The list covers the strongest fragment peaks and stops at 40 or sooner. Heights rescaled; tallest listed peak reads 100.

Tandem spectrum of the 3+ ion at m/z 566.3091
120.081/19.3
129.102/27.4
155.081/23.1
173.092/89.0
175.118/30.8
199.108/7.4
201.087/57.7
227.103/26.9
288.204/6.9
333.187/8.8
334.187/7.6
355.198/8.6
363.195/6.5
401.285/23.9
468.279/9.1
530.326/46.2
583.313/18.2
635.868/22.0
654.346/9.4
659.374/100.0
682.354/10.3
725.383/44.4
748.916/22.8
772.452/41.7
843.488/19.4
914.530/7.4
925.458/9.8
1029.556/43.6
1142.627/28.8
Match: AEPEKLDAAIEELLR (prob. 0.99)
Modifications: none | Backbone bonds with an ion: 12 of 14 | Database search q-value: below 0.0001 | From protein: Cytochrome P450 (RAM_03150, A0A9R0NR61) | Location: 262-276 | Species: Amycolatopsis mediterranei | Neutral mass: 1695.905 Da | Residues whose order the peaks leave open: A1-E2, P3-E4
Peak assignments:
173.092,a2
175.118,y1
199.108,internal EP-CO
201.087,b2
227.103,internal EP
288.204,y2
355.198,internal PEK
401.285,y3
468.279,internal PEKL
530.326,y4
635.868,y11++
654.346,internal PEKLDA
659.374,y5
748.916,y13++
772.452,y6
843.488,y7
914.530,y8
925.458,b9
1029.556,y9
1142.627,y10

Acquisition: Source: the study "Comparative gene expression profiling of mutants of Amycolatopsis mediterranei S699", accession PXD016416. The material is from Amycolatopsis mediterranei S699. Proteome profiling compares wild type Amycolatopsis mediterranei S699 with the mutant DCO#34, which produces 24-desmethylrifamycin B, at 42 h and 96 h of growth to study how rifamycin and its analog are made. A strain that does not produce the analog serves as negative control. Experimental condition: material: cells. Digestion protease: trypsin. The mass spectrometer used for acquisition was Q Exactive.